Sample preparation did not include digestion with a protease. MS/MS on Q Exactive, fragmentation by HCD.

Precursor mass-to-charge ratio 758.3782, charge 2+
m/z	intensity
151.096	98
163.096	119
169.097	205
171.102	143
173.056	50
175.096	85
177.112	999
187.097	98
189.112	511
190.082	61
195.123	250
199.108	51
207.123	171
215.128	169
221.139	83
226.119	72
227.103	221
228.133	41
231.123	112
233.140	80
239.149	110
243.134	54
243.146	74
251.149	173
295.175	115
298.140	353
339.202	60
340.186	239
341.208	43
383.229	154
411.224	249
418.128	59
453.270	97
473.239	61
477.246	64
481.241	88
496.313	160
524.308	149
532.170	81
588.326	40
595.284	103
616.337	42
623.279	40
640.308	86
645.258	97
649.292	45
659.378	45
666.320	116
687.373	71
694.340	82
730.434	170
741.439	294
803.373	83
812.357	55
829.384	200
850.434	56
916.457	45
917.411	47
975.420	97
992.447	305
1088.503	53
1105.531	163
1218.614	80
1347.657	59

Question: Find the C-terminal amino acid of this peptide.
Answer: G, that is, glycine.

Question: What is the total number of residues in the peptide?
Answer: Residue count: 13.

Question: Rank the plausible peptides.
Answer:
1. APELLYYANKYNG	firm

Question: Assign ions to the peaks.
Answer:
mz,ion
190.082,y2
481.241,y4
595.284,y5
666.320,y6
829.384,y7
992.447,y8
1105.531,y9
1218.614,y10
1347.657,y11
169.097,b2
298.140,b3
411.224,b4
524.308,b5
687.373,b6
850.434,b7
173.056,y2-NH3
649.292,y6-NH3
812.357,y7-NH3
975.420,y8-NH3
1088.503,y9-NH3
383.229,a4
496.313,a5
659.378,a6
340.186,int(PEL)
453.270,int(PELL)
477.246,int(YANK)
616.337,int(PELLY)